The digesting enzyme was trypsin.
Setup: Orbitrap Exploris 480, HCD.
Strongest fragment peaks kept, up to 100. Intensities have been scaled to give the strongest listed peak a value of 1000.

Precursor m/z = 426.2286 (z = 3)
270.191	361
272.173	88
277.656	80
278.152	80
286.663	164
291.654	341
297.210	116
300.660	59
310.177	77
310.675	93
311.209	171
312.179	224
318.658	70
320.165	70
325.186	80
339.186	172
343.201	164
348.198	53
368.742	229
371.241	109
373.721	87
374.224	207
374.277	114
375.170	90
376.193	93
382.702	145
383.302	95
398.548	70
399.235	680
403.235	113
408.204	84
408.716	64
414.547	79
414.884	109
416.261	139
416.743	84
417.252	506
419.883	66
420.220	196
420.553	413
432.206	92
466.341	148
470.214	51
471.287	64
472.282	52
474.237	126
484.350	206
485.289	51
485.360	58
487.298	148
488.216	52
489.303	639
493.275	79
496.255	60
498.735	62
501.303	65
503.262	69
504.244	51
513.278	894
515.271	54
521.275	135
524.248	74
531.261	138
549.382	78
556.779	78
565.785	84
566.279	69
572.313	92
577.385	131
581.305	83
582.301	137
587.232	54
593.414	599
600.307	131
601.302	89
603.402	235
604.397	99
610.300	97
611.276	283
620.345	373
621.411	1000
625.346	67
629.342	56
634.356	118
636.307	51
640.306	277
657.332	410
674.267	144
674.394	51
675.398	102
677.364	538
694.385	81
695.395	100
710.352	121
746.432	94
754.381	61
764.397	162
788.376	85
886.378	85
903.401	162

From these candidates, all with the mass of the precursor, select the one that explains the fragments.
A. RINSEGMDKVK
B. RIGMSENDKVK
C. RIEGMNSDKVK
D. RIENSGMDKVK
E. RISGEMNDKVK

The answer is D, RIENSGMDKVK.

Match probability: 99%
Fragment ions: {"270.191": "b2", "291.654": "b5-H2O^2+", "300.660": "b5^2+", "310.675": "y5^2+", "320.165": "b6-H2O^2+", "339.186": "y6^2+", "371.241": "a3", "374.277": "y3", "375.170": "internal MDK", "382.702": "y7^2+", "399.235": "b3", "420.220": "prec-H2O^3+", "420.553": "prec-NH3^3+", "471.287": "y4-H2O", "472.282": "y4-NH3", "474.237": "internal MDKV", "489.303": "y4", "496.255": "b4-NH3", "504.244": "y9^2+", "513.278": "b4", "556.779": "b10-H2O^2+", "565.785": "b10^2+", "572.313": "a5", "582.301": "b5-H2O", "600.307": "b5", "620.345": "y5", "640.306": "b6-NH3", "657.332": "b6", "677.364": "y6", "764.397": "y7", "788.376": "b7", "886.378": "b8-NH3", "903.401": "b8"}